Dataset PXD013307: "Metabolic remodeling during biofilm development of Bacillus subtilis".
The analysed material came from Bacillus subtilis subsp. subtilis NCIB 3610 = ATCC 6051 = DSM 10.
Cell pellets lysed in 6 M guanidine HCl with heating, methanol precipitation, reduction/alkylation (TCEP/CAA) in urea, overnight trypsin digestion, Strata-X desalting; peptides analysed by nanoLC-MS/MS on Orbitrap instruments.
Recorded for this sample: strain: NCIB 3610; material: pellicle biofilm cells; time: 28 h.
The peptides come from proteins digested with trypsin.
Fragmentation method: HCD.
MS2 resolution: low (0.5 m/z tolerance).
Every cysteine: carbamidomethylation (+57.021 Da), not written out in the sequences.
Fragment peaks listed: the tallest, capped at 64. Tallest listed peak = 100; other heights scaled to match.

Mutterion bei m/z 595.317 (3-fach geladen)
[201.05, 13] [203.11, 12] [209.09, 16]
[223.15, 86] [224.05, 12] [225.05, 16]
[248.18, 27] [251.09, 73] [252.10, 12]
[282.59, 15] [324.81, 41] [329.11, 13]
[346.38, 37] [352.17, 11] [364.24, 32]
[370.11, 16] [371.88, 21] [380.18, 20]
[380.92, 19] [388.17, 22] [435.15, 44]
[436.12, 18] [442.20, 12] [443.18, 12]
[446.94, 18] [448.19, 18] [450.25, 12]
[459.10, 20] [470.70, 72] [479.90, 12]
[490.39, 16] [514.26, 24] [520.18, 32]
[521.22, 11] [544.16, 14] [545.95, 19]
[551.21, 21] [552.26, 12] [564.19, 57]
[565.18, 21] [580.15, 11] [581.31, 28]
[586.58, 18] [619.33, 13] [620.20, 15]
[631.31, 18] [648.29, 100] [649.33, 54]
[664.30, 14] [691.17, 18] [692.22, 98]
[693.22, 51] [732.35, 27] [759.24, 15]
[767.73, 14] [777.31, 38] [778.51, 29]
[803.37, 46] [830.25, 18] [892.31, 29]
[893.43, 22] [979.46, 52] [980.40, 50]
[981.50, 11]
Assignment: HIIAEQISDEPTFRK, 99%
Chemical formula: C79H126N22O25
Share of listed intensity explained: 51%
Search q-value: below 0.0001
Protein match: Uncharacterized protein YdcI (ydcI, O31489)
Taxon: Bacillus subtilis
Neutral mass: 1782.929 Da
Order not shown by the fragments: H1-I2, S8-D9, F13-K15
Assignments: {"648.29": "y5", "692.22": "b6", "223.15": "a2", "251.09": "b2", "564.19": "b5", "649.33": "y5 13C", "979.46": "y8", "693.22": "b6 13C", "435.15": "b4", "324.81": "y5^2+", "777.31": "y6", "364.24": "b3", "892.31": "y7 or b8", "732.35": "b13-18^2+", "565.18": "b5 13C", "551.21": "y4", "446.94": "b8^2+ or y7^2+", "490.39": "y8^2+", "282.59": "b5^2+", "664.30": "a6", "450.25": "y3"}